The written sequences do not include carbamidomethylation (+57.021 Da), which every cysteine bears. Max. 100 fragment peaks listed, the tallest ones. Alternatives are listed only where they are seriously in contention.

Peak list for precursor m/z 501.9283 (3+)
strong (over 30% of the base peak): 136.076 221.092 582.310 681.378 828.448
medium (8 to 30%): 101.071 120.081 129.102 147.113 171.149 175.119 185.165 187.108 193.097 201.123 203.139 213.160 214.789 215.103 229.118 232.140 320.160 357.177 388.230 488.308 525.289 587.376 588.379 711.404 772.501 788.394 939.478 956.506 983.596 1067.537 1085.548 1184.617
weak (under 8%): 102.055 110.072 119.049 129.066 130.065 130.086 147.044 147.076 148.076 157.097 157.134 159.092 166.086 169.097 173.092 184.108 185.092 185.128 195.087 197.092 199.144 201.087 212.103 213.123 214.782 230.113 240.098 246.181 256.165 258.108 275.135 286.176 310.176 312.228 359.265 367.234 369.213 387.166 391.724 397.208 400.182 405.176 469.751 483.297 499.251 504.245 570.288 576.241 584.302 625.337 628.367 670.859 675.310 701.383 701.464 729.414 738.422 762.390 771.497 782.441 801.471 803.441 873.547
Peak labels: 175.119 (y1) | 232.140 (y2) | 388.230 (y4) | 525.289 (y5) | 582.310 (y6) | 681.378 (y7) | 828.448 (y8) | 956.506 (y9) | 1085.548 (y10) | 1184.617 (y11) | 670.859 (y13(2+)) | 221.092 (b2) | 320.160 (b3) | 939.478 (y9-NH3) | 1067.537 (y10-H2O) | 584.302 (y11-NH3(2+)) | 193.097 (a2) | 129.102 (internal GV-CO) | 157.097 (internal GV) | 171.149 (internal VV-CO) | 195.087 (internal GH) | 199.144 (internal VV) | 201.123 (internal VE-CO) | 229.118 (internal VE) | 230.113 (internal EQ-CO) | 240.098 (internal EQ-H2O) | 256.165 (internal GVV) | 258.108 (internal EQ) | 357.177 (internal VEQ) | 387.166 (internal EQF-H2O) | 405.176 (internal EQF) | 504.245 (internal VEQF) | 101.071 (Imm-Q) | 102.055 (Imm-E) | 110.072 (Imm-H) | 120.081 (Imm-F) | 136.076 (Imm-Y)
Best candidate: YGVVEQFVGHGVGR
Reliability: confident
Runners-up: none found
Chemical formula: C68H102N20O19 | Theoretical neutral mass: 1502.7630 Da | Precursor error: +0.0 ppm | Matched intensity: 58% | Bonds covered: 12 of 13 | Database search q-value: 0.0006 | Order taken from the database: G11-V12

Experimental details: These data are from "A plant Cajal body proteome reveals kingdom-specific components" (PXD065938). Source organism: Nicotiana benthamiana. Sample details: material: leaf; extract: streptavidin-enriched biotinylated proteins; treatment: biotin labelling; method: Q Exactive HF, top7; pooled peak list. For digestion, trypsin was used. The software merged each recognised isotope cluster into one peak at charge 1.